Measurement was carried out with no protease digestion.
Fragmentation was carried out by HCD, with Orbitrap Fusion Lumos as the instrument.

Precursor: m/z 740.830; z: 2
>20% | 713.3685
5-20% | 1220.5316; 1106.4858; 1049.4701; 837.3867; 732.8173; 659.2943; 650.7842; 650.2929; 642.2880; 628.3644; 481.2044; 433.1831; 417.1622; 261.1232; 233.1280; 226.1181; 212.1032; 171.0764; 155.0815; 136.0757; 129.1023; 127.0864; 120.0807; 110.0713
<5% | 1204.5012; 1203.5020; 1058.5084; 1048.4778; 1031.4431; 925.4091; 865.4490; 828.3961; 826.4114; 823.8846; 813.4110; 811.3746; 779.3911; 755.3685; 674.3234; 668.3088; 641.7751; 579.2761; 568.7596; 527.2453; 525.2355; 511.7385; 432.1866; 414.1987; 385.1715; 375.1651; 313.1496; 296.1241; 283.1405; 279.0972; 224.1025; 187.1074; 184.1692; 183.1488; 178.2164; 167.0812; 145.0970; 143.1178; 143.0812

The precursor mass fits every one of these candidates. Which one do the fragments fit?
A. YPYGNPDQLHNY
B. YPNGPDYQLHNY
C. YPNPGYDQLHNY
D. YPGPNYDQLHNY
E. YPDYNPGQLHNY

Option B. Tally of matched b and y ions: 9 for A, 14 for B, 10 for C, 8 for D and 9 for E.

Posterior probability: 99%
Fragment matches: 110.07: Imm-H; 136.08: Imm-Y; 233.13: a2; 261.12: b2; 279.10: y2-NH3; 296.12: y2; 375.17: b3; 432.19: b4; 433.18: y3; 481.20: PNGPD internal; 525.24: y8++; 641.78: b11-NH3++; 650.29: b11++; 650.78: y11-NH3++; 659.29: y11++; 674.32: y5; 837.39: y6; 1031.44: b9-NH3; 1048.48: b9; 1049.47: y8; 1106.49: y9; 1203.50: y10-NH3; 1204.50: y10-NH3 13C; 1220.53: y10